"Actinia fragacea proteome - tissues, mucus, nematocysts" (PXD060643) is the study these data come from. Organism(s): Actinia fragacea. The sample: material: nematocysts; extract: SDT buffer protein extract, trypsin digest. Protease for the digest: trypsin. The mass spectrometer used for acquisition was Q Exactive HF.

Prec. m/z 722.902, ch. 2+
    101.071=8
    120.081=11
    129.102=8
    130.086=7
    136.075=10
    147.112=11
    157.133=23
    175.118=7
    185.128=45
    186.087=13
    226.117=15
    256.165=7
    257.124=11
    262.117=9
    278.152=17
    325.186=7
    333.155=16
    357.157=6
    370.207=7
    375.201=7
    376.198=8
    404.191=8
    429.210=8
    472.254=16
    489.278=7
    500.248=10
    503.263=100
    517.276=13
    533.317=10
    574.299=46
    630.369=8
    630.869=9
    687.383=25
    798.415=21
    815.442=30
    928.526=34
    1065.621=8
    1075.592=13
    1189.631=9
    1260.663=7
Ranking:
- IAANFLQIAPQMK - 99%
PTMs: none
Theoretical neutral mass: 1443.7908 Da
Matched intensity: 86%
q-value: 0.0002
Protein: Rho guanine nucleotide exchange factor 7-like isoform X1 (LOC116303476, A0A6P8IPT7)
Residues: 317-329
Measured neutral mass: 1443.789 Da
Residues whose order the peaks leave open: I1-A2, P10-Q11
Fragment ions: 147.112 y1+ | 278.152 y2+ | 503.263 y4+ | 574.299 y5+ | 687.383 y6+ | 815.442 y7+ | 928.526 y8+ | 1075.592 y9+ | 1189.631 y10+ | 1260.663 y11+ | 185.128 b2+ | 256.165 b3+ | 370.207 b4+ | 517.276 b5+ | 129.102 y1-H2O+ | 130.086 y1-NH3+ | 798.415 y7-NH3+ | 500.248 b5-NH3+ | 157.133 a2+ | 489.278 a5+ | 186.087 int(AN) | 226.117 int(PQ) | 257.124 int(AAN) | 262.117 int(NF) | 333.155 int(ANF) | 357.157 int(PQM) | 375.201 int(NFL) | 404.191 int(AANF) | 101.071 imm(Q) | 120.081 imm(F)